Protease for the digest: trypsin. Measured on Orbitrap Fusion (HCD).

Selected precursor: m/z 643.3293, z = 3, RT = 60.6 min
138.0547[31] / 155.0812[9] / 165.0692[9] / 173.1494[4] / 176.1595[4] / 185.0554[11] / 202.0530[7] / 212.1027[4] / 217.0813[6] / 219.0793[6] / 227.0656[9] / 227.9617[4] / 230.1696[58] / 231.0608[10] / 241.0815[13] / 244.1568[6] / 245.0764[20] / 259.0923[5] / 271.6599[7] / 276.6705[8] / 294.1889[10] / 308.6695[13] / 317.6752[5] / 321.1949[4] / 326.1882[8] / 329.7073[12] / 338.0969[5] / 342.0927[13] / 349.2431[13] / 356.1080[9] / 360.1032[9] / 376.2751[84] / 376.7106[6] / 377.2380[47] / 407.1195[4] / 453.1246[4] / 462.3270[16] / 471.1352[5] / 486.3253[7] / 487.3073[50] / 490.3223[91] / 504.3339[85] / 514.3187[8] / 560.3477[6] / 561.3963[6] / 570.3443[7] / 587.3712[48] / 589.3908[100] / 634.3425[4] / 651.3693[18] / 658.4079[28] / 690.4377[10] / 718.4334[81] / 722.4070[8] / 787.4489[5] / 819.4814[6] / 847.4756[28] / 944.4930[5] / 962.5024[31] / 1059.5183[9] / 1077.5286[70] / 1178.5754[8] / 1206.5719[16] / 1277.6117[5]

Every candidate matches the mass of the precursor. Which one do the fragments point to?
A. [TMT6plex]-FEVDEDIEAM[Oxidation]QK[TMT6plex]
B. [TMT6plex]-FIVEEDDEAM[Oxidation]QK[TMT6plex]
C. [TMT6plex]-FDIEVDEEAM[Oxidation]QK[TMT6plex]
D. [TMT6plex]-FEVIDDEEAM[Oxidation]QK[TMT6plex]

Answer: B
Matched b and y ions by option: 9 for A, 14 for B, 9 for C and 10 for D.

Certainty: 99%
Ions assigned: 589.39 b_3; 490.32 b_2; 504.33 y_2; 376.28 y_1; 718.43 b_4; 1077.53 b_7; 230.17 whole tag; 487.31 y_2-17; 587.37 y_3-64; 377.24 b_1; 962.50 b_6; 847.48 b_5; 658.41 y_4-64; 245.08 int. ED; 651.37 y_3; 1206.57 b_8; 462.33 a_2; 342.09 int. EDD-18; 349.24 a_1; 241.08 int. EE-18; 690.44 a_4; 294.19 y_3-64^2+; 231.06 int. DD; 1059.52 b_7-18; 360.10 int. EDD; 227.07 int. ED-18; 1178.58 a_8; 722.41 y_4; 326.19 y_3^2+; 486.33 y_2-18; 561.40 a_3; 219.08 int. AM[Oxidation]; 819.48 a_5; 244.16 y_2-17^2+; 217.08 int. ED-28; 259.09 int. EE; 944.49 b_6-18; 787.45 y_5-64; 317.68 y_3-17^2+; 1277.61 b_9; 634.34 y_3-17